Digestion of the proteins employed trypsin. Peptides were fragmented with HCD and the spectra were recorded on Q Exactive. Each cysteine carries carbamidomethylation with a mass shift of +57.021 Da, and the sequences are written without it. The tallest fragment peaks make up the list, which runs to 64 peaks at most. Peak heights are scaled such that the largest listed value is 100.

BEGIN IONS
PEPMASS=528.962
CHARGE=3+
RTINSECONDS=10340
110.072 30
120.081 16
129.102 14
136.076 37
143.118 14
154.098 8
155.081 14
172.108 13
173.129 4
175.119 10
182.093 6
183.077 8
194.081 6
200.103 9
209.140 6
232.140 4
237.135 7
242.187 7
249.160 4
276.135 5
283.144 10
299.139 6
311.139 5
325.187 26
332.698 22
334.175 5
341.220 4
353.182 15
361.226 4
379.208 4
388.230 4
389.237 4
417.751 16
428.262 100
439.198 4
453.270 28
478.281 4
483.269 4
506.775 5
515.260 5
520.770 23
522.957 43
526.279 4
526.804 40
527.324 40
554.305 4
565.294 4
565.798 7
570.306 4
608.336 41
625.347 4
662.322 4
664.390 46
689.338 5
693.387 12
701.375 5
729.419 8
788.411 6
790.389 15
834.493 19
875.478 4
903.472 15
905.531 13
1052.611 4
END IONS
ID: QAGLYFAGIHVPVGR
Conf.: almost certain, 99%
Next best: none found
Modified residues: none | Calculated mass: 1583.8572 Da | Explained intensity: 74% | Backbone bonds with an ion: 10 of 14 | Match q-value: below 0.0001
Peak labels:
110.07: imm(H)
120.08: imm(F)
136.08: imm(Y)
172.11: a2
175.12: y1
182.09: b2-H2O
183.08: b2-NH3
200.10: b2
209.14: internal HV-CO
232.14: y2
237.14: internal HV
276.14: internal FAG
283.14: internal YF-CO
311.14: internal YF
332.70: y6(2+)
334.18: internal GLY
353.18: b4-NH3
379.21: internal AGIH
389.24: y7(2+)
417.75: y8(2+)
428.26: y4
439.20: internal YFAG
453.27: y9(2+)
515.26: b5-H2O
520.77: b10-H2O(2+)
522.96: precursor-H2O(3+)
526.80: y10(2+)
570.31: b11-H2O(2+)
608.34: y11(2+)
664.39: y6
693.39: y13(2+)
790.39: b8-H2O
834.49: y8
903.47: b9-H2O
905.53: y9